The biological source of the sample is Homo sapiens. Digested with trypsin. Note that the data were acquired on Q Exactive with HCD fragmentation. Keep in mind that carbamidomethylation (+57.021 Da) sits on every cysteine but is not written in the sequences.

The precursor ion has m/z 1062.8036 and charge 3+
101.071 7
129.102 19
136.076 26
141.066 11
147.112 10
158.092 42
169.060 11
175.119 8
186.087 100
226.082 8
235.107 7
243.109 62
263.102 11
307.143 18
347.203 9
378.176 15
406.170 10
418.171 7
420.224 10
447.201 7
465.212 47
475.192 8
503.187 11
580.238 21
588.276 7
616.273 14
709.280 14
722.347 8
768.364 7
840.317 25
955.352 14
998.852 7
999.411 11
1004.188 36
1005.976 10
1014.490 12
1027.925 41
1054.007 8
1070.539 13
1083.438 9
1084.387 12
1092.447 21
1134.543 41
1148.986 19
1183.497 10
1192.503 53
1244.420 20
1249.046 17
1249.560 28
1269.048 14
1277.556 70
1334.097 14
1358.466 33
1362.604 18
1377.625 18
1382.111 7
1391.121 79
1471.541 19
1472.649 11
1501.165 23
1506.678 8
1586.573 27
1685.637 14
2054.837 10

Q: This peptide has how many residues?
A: The peptide has 30 residues.

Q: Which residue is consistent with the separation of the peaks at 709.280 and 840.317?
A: With a residue mass of 131.040, methionine (M) matches the gap of 131.037.

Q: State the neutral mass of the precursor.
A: A neutral mass of 3185.389 Da follows from (m/z − 1.00728) × 3.

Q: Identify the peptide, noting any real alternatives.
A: NAGYGGLGLSIEGPSKVDINCEDMEDGTCK
ID confidence: very strong

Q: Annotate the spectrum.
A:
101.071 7 ?
129.102 19 y1-H2O
136.076 26 immonium Y
141.066 11 ?
147.112 10 y1
158.092 42 a2
169.060 11 b2-NH3
175.119 8 ?
186.087 100 b2
226.082 8 b3-NH3
235.107 7 ?
243.109 62 b3
263.102 11 ?
307.143 18 y2
347.203 9 ?
378.176 15 a4
406.170 10 b4
418.171 7 ?
420.224 10 ?
447.201 7 y4-H2O
465.212 47 y4
475.192 8 ?
503.187 11 b6-NH3
580.238 21 y5
588.276 7 ?
616.273 14 b7-NH3
709.280 14 y6
722.347 8 ?
768.364 7 ?
840.317 25 y7
955.352 14 y8
998.852 7 ?
999.411 11 y17^2+
1004.188 36 ?
1005.976 10 ?
1014.490 12 ?
1027.925 41 y18^2+
1054.007 8 ?
1070.539 13 ?
1083.438 9 y19-H2O^2+
1084.387 12 y9
1092.447 21 y19^2+
1134.543 41 ?
1148.986 19 y20^2+
1183.497 10 y21-H2O^2+
1192.503 53 y21^2+
1244.420 20 y10
1249.046 17 y22^2+
1249.560 28 ?
1269.048 14 y23-NH3^2+
1277.556 70 y23^2+
1334.097 14 y24^2+
1358.466 33 y11
1362.604 18 y25^2+
1377.625 18 ?
1382.111 7 y26-H2O^2+
1391.121 79 y26^2+
1471.541 19 y12
1472.649 11 y27^2+
1501.165 23 y28^2+
1506.678 8 ?
1586.573 27 y13
1685.637 14 y14
2054.837 10 y18

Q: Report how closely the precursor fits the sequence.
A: The error is -1.9 ppm, given a calculated m/z of 1062.8057.

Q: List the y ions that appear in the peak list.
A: y1, y2, y4, y5, y6, y7, y8, y9, y10, y11, y12, y13, y14, y17, y18, y19, y20, y21, y22, y23, y24, y25, y26, y27 and y28.

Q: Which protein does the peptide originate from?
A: Filamin-C (FLNC, Q14315), residues 2068 to 2097.